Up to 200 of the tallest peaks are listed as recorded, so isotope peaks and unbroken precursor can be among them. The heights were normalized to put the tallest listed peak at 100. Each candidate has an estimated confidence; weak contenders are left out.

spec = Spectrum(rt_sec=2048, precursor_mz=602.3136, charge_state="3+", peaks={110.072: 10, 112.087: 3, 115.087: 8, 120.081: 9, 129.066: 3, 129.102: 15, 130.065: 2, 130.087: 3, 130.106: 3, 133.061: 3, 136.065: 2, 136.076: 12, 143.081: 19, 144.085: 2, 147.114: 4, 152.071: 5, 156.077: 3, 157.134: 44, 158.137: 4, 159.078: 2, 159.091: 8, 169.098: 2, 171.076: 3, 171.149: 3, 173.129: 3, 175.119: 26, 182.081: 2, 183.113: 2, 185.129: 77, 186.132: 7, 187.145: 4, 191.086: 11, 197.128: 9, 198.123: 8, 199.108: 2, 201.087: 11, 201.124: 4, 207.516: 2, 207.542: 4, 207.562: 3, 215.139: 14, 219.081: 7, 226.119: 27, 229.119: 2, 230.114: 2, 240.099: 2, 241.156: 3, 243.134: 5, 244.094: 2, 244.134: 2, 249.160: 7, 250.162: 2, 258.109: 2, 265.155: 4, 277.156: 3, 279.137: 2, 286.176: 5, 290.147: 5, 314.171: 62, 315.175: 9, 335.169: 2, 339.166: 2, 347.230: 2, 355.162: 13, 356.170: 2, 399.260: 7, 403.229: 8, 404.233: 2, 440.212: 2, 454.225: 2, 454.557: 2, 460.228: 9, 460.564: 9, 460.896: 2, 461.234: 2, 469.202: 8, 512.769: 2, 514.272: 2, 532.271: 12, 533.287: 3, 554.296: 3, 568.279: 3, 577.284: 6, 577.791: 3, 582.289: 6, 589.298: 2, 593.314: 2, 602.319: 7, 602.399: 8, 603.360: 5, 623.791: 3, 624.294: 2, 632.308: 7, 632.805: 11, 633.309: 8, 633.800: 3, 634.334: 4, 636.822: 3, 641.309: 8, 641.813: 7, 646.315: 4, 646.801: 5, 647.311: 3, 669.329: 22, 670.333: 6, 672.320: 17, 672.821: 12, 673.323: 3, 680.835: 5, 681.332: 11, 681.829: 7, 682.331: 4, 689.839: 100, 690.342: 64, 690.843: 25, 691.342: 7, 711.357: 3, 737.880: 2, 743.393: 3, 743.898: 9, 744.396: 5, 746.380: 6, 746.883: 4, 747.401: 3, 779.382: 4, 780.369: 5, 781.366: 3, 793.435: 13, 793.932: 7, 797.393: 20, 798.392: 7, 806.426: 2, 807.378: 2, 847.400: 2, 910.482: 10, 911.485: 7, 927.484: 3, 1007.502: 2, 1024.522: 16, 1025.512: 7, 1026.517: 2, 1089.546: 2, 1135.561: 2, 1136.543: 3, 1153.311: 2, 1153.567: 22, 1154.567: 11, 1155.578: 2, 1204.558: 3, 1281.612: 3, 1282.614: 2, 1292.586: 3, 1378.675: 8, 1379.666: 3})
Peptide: LAEIPQENIQHELDR
Probability: 0.99
Chemical formula: C77H125N23O27
Monoisotopic mass: 1803.9115 Da
Precursor mass error: +4.1 ppm
Share of listed intensity explained: 68%
Neutral mass: 1803.919 Da
Order taken from the database: L1-A2
Peak identities:
* 110.07 = imm. H
* 112.09 = imm. R-NH3
* 157.13 = a2
* 158.14 = a2 isotope
* 175.12 = y1
* 185.13 = b2
* 186.13 = b2 isotope
* 198.12 = int. PQ-CO
* 201.09 = int. AE
* 201.12 = int. LD-CO
* 215.14 = int. EI-CO
* 226.12 = int. PQ
* 229.12 = int. LD
* 230.11 = int. QE-CO
* 240.10 = int. QE-H2O
* 243.13 = int. EI
* 244.09 = int. EN
* 258.11 = int. QE
* 286.18 = a3
* 290.15 = y2
* 314.17 = b3
* 315.18 = b3 isotope
* 335.17 = y5++
* 355.16 = int. PQE
* 403.23 = y3
* 404.23 = y3 isotope
* 469.20 = int. PQEN
* 512.77 = y8++
* 514.27 = y4-H2O
* 532.27 = y4
* 568.28 = y9-H2O++
* 577.28 = y9++
* 577.79 = y9++ isotope
* 582.29 = int. PQENI
* 632.31 = y10-H2O++
* 632.81 = y10-NH3++
* 633.31 = y10-NH3++ isotope
* 641.31 = y10++
* 641.81 = y10++ isotope
* 669.33 = y5
* 670.33 = y5 isotope
* 680.84 = y11-H2O++
* 681.33 = y11-NH3++
* 681.83 = y11-NH3++ isotope
* 682.33 = y11-NH3++ 2nd isotope
* 689.84 = y11++
* 690.34 = y11++ isotope
* 690.84 = y11++ 2nd isotope
* 691.34 = y11++ 3rd isotope
* 737.88 = y12-NH3++
* 746.38 = y12++
* 746.88 = y12++ isotope
* 779.38 = y6-H2O
* 780.37 = y6-NH3
* 781.37 = y6-NH3 isotope
* 797.39 = y6
* 798.39 = y6 isotope
* 910.48 = y7
* 911.49 = y7 isotope
* 1007.50 = y8-NH3
* 1024.52 = y8
* 1135.56 = y9-H2O
* 1136.54 = y9-NH3
* 1153.57 = y9
* 1154.57 = y9 isotope
* 1155.58 = y9 2nd isotope
* 1281.61 = y10
* 1282.61 = y10 isotope
* 1378.68 = y11

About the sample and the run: The proteins underwent trypsin digestion. The mass spectrometer used was Q Exactive, with HCD as the fragmentation method.